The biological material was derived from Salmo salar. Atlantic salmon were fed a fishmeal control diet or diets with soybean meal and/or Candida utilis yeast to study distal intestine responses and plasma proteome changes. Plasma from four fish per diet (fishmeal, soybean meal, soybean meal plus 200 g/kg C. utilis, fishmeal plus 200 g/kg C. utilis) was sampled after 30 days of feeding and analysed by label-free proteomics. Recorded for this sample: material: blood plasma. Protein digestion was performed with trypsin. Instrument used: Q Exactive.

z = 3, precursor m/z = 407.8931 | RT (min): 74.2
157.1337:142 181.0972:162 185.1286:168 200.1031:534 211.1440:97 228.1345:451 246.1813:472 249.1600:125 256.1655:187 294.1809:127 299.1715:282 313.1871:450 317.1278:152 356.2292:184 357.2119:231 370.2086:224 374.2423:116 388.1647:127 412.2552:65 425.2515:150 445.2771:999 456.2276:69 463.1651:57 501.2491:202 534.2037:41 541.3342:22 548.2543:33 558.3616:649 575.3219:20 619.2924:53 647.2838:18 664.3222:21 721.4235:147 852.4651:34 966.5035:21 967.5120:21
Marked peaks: {"y2": 246.1813, "y3": 374.2423, "y4": 445.2771, "y5": 558.3616, "y6": 721.4235, "y7": 852.4651, "y8": 966.5035, "b3": 256.1655, "b4": 370.2086, "b5": 501.2491, "y3-H2O": 356.2292, "y3-NH3": 357.2119, "y5-NH3": 541.3342, "b6-NH3": 647.2838, "int. AL-CO": 157.1337, "int. AL": 185.1286, "int. AQ": 200.1031, "int. LN": 228.1345, "int. ALN": 299.1715, "int. IAQ": 313.1871, "int. IAQV": 412.2552, "y8 13C": 967.5120}
First choice: AALNMYIAQVK
Estimated confidence: secure, 99%
PTMs: none; Theoretical neutral mass: 1220.6587 Da; Matched intensity: 82%; Bonds covered: 7 of 10; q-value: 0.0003; Residues the ladder does not order: A1-L3, V10-K11